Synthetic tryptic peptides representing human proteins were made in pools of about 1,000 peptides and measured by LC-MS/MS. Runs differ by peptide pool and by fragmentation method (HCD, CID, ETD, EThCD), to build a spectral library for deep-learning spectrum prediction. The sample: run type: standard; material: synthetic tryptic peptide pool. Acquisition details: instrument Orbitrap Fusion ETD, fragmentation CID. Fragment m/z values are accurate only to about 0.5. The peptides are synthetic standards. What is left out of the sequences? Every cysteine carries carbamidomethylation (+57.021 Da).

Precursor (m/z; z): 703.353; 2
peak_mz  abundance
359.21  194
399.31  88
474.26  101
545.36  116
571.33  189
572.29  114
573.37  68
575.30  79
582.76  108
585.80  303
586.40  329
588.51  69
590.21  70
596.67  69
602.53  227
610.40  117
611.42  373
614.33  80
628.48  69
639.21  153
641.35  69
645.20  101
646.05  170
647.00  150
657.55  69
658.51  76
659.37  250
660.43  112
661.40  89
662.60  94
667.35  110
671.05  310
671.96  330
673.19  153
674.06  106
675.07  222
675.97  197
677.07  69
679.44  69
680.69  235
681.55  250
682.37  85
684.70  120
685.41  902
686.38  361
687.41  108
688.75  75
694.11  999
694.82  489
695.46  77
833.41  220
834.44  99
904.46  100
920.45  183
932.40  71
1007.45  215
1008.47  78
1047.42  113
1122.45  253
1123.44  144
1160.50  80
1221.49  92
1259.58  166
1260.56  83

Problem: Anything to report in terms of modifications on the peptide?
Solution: Nope.

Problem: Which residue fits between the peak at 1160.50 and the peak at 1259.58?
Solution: The match is valine (V): gap 99.08, residue mass 99.07.

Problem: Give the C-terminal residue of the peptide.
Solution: K, lysine.

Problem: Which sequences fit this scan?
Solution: LAVDSSCQADLVK, very strong

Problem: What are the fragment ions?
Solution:
| m/z | ion |
|---|---|
| 359.21 | y3 |
| 399.31 | b4 |
| 474.26 | y4 |
| 545.36 | y5 |
| 611.42 | y11^2 |
| 694.11 | parent-H2O^2 |
| 833.41 | y7 |
| 834.44 | y7 iso1 |
| 920.45 | y8 |
| 932.40 | b9 |
| 1007.45 | y9 |
| 1008.47 | y9 iso1 |
| 1047.42 | b10 |
| 1122.45 | y10 |
| 1123.44 | y10 iso1 |
| 1160.50 | b11 |
| 1221.49 | y11 |
| 1259.58 | b12 |
| 1260.56 | b12 iso1 |